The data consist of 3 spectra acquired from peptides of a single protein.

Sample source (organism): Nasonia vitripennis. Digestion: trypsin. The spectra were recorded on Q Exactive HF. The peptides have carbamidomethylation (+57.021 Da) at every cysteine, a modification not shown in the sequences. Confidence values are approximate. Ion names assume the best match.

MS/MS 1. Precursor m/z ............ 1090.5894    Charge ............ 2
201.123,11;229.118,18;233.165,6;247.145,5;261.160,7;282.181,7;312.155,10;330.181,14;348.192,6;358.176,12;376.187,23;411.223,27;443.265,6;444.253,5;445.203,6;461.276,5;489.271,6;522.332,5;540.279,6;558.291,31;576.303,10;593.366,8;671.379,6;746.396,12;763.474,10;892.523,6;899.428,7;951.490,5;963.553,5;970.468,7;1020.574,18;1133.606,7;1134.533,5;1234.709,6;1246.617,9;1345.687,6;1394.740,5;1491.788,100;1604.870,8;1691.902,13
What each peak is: 201.12: a2 | 229.12: b2 | 233.17: internal-FL-CO | 247.15: internal-VF | 261.16: internal-FL | 348.19: a3 | 358.18: b3-H2O | 376.19: b3 | 461.28: a4 | 489.27: b4 | 522.33: y4 | 558.29: b5-H2O | 576.30: b5 | 593.37: y5 | 671.38: b6-H2O | 746.40: y14++ | 763.47: y7 | 892.52: y8 | 963.55: y9 | 1020.57: y10 | 1234.71: y12 | 1394.74: y13 | 1491.79: y14 | 1604.87: y15 | 1691.90: y16
ID: EVFLSLPCTLGAEGIAYIVK (0.99)

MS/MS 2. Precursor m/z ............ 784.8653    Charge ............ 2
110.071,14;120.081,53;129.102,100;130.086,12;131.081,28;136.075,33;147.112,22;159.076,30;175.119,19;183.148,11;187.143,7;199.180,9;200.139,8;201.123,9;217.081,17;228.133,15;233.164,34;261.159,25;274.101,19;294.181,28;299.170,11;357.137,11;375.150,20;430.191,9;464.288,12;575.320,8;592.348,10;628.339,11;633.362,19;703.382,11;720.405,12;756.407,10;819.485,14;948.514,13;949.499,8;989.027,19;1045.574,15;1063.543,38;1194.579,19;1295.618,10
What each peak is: 120.08: imm. F | 131.08: a2 | 159.08: b2 | 200.14: internal-VQ-CO | 217.08: internal-DT | 228.13: internal-VQ | 274.10: b3 | 294.18: y2 | 299.17: internal-QGL | 357.14: b4-H2O | 375.15: b4 | 464.29: y4 | 575.32: y5-NH3 | 592.35: y5 | 703.38: y6-NH3 | 720.41: y6 | 819.49: y7 | 948.51: y8 | 1063.54: y9 | 1194.58: y10 | 1295.62: y11
ID: SADTMDEVQQGLKF (0.99)

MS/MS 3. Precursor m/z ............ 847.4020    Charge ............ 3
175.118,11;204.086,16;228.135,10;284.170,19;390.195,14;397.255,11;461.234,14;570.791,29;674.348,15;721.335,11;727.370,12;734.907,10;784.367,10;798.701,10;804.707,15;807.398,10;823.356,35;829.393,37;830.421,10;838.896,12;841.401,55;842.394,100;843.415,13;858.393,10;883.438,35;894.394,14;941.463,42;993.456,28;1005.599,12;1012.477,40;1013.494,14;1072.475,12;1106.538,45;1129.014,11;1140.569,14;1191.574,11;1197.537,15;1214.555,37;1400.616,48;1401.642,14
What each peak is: 284.17: y2 | 397.26: y3 | 570.79: y9++ | 721.34: y12++ | 727.37: b6 | 829.39: b15++ | 841.40: precursor-H2O+++ | 842.39: b7 | 883.44: y7 | 941.46: b8 | 1012.48: y8 | 1072.48: b19++ | 1129.01: b20++ | 1140.57: y9 | 1197.54: b21++ | 1214.56: b11 | 1400.62: b13
ID: LRDVNEDVGTDADKEGWNELHK (0.99)
Another precursor seems to contribute: SGESEVIVAGGQESMSK, 2+, precursor 847.90. Ions: 823.36: y8 | 894.39: y9 | 993.46: y10 | 1106.54: y11

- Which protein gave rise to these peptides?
  L-lactate dehydrogenase (100118743, A0A7M7G2H1).

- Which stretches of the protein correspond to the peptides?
  LRDVNEDVGTDADKEGWNELHK (211-232), EVFLSLPCTLGAEGIAYIVK (286-305), SADTMDEVQQGLKF (319-332).

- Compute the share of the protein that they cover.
  The protein has 332 residues and they cover 56 of them (17%).